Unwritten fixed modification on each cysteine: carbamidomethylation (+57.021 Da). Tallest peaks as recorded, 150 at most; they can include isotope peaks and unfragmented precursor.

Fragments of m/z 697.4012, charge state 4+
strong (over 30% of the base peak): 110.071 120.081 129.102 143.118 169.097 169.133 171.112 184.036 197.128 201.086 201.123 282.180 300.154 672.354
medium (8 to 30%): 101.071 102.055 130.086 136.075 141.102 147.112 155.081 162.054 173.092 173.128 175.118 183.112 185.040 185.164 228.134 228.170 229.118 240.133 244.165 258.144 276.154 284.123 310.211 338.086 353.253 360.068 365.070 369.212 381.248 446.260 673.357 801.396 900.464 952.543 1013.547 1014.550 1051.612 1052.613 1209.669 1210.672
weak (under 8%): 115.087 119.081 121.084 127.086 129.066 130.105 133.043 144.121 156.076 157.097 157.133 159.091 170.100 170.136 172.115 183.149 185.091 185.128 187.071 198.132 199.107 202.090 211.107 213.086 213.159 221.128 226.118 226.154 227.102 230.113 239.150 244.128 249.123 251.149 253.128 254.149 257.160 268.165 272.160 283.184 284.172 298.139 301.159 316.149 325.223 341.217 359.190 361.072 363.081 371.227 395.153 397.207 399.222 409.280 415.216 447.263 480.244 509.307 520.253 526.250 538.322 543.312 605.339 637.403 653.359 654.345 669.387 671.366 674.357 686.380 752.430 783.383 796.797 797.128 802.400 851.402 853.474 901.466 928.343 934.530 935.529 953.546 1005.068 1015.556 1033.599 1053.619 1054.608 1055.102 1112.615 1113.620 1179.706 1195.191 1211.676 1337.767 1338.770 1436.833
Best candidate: VAEVPALVQKDTVVKPVIVEPEGIEK, firm
Mods: none
Molecular formula: C127H216N30O39
Precursor mass error: -3.0 ppm
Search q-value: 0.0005
Stretches of unproven order: V1-A2, P5-V13, P21-E22, G23-I24
Marked peaks: 101.071 imm. Q, 102.055 imm. E, 129.102 y1-18, 130.086 y1-17, 130.105 y1-18 M+1, 143.118 a2, 144.121 a2 M+1, 147.112 y1, 171.112 b2, 172.115 b2 M+1, 258.144 y2-18, 268.165 int(VPA), 272.160 a3, 276.154 y2, 282.180 int(PAL), 283.184 int(PAL) M+1, 284.123 int(PEG), 298.139 int(DTV-18), 300.154 b3, 301.159 b3 M+1, 310.211 int(PVI), 316.149 int(DTV), 325.223 int(VKP), 341.217 int(LVQ), 371.227 y3-18, 381.248 int(VPAL), 397.207 int(AEVP), 399.222 b4, 409.280 int(PVIV), 415.216 int(DTVV), 446.260 y4, 447.263 y4 M+1, 509.307 b10-18^2, 526.250 int(PEGIE), 538.322 int(PVIVE), 605.339 y11^2, 637.403 int(PALVQK), 654.345 y6-18, 669.387 y12^2, 672.354 y6, 673.357 y6 M+1, 674.357 y6 M+2, 783.383 y7-18, 796.797 y22^3, 797.128 y22^3 M+1, 801.396 y7, 802.400 y7 M+1, 900.464 y8, 901.466 y8 M+1, 1013.547 y9, 1014.550 y9 M+1, 1015.556 y9 M+2, 1112.615 y10, 1113.620 y10 M+1, 1209.669 y11, 1210.672 y11 M+1, 1211.676 y11 M+2, 1337.767 y12, 1338.770 y12 M+1, 1436.833 y13

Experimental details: The analysed material came from Rattus norvegicus. The sample: method: nanoLC-MS/MS, data-dependent acquisition, label-free. Proteolysis: trypsin.